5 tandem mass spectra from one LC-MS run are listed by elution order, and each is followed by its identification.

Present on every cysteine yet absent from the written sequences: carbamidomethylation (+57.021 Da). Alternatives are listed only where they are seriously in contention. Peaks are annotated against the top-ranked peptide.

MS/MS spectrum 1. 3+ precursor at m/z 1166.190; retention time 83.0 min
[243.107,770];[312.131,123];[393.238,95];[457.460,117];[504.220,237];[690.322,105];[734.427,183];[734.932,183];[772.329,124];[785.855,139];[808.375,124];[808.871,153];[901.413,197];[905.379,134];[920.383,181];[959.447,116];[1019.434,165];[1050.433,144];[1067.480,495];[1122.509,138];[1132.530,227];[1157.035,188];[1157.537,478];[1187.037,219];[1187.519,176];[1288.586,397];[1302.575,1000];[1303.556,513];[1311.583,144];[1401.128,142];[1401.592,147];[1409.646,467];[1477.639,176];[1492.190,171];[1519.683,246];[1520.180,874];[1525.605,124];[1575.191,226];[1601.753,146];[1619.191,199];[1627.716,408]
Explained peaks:
504.220	y4
1019.434	y8
1302.575	y10
808.375	y13(2+)
901.413	y14(2+)
1067.480	y17(2+)
1288.586	y20(2+)
1409.646	y22(2+)
1519.683	y24(2+)
243.107	b2
920.383	b8
1187.519	y9-H2O
1122.509	y18-H2O(2+)
1187.037	y19-NH3(2+)
1401.128	y22-NH3(2+)
1575.191	y25-NH3(2+)
312.131	b3-H2O
1401.592	b12-H2O
808.871	y13(2+) 13C
1520.180	y24(2+) 13C
Interpretation: NQSQGYNQWQQGQFWGQKPWSQHYHQGY via the M+1 peak 0.90

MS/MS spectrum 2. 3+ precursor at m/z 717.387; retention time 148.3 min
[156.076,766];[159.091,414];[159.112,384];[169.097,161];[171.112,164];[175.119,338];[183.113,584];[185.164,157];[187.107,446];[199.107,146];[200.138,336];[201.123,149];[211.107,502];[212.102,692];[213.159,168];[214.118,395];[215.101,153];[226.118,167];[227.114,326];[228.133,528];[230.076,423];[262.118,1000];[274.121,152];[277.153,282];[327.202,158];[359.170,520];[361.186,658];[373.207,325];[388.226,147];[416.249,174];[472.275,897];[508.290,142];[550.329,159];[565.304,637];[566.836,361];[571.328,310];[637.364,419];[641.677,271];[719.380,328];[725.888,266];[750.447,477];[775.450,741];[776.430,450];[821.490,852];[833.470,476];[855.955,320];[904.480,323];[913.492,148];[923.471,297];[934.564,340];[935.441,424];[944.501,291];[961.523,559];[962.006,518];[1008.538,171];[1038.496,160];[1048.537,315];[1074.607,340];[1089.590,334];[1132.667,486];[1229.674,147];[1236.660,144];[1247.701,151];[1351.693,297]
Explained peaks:
156.076	y1
227.114	y2
508.290	y5
565.304	y6
775.450	y8
388.226	y8(2+)
904.480	y9
1089.590	y11
1236.660	y12
1351.693	y13
725.888	y14(2+)
855.955	y16(2+)
961.523	y18(2+)
228.133	b2
913.492	b8
962.006	b18(2+)
211.107	b2-NH3
200.138	a2
226.118	int. GPA
359.170	int. PNF
Interpretation: LNPNFLVDFGKEPLGPALAH via the M+1 peak 0.90

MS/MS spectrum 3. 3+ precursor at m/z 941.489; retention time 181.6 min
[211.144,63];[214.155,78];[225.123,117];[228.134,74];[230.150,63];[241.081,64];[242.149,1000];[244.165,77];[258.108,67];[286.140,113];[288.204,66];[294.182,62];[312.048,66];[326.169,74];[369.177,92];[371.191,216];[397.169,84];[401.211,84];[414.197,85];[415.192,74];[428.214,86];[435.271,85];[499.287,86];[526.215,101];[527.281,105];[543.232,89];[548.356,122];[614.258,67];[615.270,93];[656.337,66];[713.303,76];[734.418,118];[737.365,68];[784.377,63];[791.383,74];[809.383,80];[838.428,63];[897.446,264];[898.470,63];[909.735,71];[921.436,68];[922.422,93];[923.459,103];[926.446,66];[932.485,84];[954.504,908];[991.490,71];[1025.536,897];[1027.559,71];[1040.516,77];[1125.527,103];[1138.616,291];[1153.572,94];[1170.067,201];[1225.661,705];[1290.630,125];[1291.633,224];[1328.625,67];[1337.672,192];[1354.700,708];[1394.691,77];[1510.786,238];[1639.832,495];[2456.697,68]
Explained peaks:
288.204	y2
435.271	y3
548.356	y4
734.418	y6
954.504	y8
1025.536	y9
1138.616	y10
1225.661	y11
1354.700	y12
1510.786	y14
1639.832	y15
656.337	b13(2+)
1337.672	y12-NH3
932.485	y17-NH3(2+)
923.459	b10-H2O
214.155	int. IQ-CO
228.134	int. LN
242.149	int. IQ
258.108	int. QE
286.140	int. EGV
371.191	int. IQE
414.197	int. QEGV
428.214	int. IQEG
Interpretation: IGLNDSGGARIQEGVESLAGYADIFLR via the M+1 peak 0.90

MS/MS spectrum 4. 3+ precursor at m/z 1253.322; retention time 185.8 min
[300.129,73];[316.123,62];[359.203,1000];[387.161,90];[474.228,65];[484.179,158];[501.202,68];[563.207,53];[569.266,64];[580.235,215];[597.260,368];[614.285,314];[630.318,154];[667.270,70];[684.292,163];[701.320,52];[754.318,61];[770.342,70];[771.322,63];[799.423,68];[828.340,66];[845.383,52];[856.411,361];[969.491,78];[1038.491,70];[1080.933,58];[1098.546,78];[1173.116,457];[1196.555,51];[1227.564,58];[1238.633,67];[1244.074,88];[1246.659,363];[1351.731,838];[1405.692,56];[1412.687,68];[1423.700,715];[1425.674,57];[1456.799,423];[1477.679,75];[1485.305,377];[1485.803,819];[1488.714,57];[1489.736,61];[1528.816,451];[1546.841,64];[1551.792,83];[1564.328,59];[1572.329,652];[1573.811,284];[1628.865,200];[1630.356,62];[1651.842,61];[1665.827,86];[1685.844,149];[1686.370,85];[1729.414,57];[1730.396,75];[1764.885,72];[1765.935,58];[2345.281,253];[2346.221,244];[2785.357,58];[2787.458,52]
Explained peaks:
359.203	y3
474.228	y4
630.318	y6
856.411	y8
969.491	y9
1098.546	y10
1227.564	y11
1423.700	y13
1551.792	y14
1665.827	y15
1764.885	y16
1173.116	y21(2+)
1246.659	y22(2+)
1351.731	y24(2+)
1456.799	y26(2+)
1485.305	y27(2+)
1528.816	y28(2+)
1572.329	y29(2+)
1628.865	y30(2+)
1729.414	y32(2+)
300.129	b3
387.161	b4
501.202	b5
614.285	b6
701.320	b7
845.383	b9
1564.328	b29(2+)
1405.692	y13-H2O
484.179	b5-NH3
597.260	b6-NH3
684.292	b7-NH3
770.342	b8-H2O
771.322	b8-NH3
828.340	b9-NH3
1038.491	b11-NH3
316.123	int. NSN
1485.803	y27(2+) 13C
Interpretation: NANSNLSSGPLPIFPLEQLVNKPVEELPEGVDPSR via the M+1 peak 0.90

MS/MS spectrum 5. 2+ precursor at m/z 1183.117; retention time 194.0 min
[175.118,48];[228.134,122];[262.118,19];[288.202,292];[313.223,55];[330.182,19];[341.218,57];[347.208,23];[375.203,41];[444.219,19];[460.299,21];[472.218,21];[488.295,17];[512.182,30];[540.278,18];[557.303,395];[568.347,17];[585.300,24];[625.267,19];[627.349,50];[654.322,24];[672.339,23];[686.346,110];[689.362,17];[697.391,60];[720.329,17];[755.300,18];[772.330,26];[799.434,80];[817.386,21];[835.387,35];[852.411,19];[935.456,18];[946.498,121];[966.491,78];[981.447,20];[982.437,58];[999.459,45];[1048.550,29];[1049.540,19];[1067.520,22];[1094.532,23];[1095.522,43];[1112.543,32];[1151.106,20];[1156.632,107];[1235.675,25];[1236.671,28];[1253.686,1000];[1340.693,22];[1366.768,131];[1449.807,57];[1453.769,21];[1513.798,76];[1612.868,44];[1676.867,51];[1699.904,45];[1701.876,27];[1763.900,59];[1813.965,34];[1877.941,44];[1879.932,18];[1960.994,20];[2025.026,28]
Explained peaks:
175.118	y1
288.202	y2
557.303	y5
686.346	y6
799.434	y7
946.498	y8
1156.632	y10
1253.686	y11
627.349	y11(2+)
1366.768	y12
1513.798	y13
1676.867	y14
1763.900	y15
1877.941	y16
2025.026	y17
228.134	b3
341.218	b4
689.362	b7
999.459	b9
1112.543	b10
540.278	y5-NH3
1235.675	y11-H2O
1236.671	y11-NH3
1449.807	y13-CH4SO
1612.868	y14-CH4SO
1699.904	y15-CH4SO
585.300	b6-NH3
672.339	b7-NH3
935.456	b9-CH4SO
981.447	b9-H2O
982.437	b9-NH3
1048.550	b10-CH4SO
1094.532	b10-H2O
1095.522	b10-NH3
313.223	a4
262.118	int. FN
375.203	int. IFN
512.182	int. NSYM(ox)
568.347	int. PPLFL
697.391	int. PPLFLE
Interpretation: GGLIFNSYM(ox)LPPLFLEPGDLR 0.99

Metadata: Biological source: Homo sapiens. Conditions of this sample: material: colon mucosal biopsy (sigmoid colon); clinical group: healthy; treatment: RNAlater; time: 0 min before stabilization; method: label-free nanoLC-MS/MS, Q Exactive Plus, positive HCD. For these spectra the fragmentation method was HCD.